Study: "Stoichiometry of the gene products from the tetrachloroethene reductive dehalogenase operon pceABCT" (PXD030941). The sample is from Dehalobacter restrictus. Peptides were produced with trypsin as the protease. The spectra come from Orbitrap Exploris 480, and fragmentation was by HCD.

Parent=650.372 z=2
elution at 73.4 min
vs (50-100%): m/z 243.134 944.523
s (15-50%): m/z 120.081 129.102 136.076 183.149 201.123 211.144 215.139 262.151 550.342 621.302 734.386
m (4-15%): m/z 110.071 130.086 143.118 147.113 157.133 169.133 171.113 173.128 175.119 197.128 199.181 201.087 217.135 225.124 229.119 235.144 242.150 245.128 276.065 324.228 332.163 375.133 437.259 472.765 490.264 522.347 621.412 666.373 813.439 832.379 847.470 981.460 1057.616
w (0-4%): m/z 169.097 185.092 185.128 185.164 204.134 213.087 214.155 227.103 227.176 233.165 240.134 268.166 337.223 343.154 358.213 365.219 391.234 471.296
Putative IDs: {"ELIPIIMLDSR": "99%"}
Chemical formula: C58H102N14O17S
Theoretical neutral mass: 1298.7268 Da
From protein: Branched-chain-amino-acid aminotransferase (ilvE, A0A857DHK8)
Position in protein: 249-259
Neutral mass: 1298.729 Da
Specificity: one end was not made by the enzyme
Residues whose order the peaks leave open: E1-L2, L8-D9
Peak labels: 175.12 = y1; 183.15 = int(IP-CO); 199.18 = int(LI-CO); 201.12 = int(LD-CO); 211.14 = int(IP); 215.14 = a2; 225.12 = b2-H2O; 227.18 = int(LI); 229.12 = int(LD); 243.13 = b2; 262.15 = y2; 324.23 = int(LIP); 358.21 = int(IIM); 472.77 = y8 2+; 490.26 = y4; 621.30 = y5; 734.39 = y6; 847.47 = y7; 944.52 = y8; 1057.62 = y9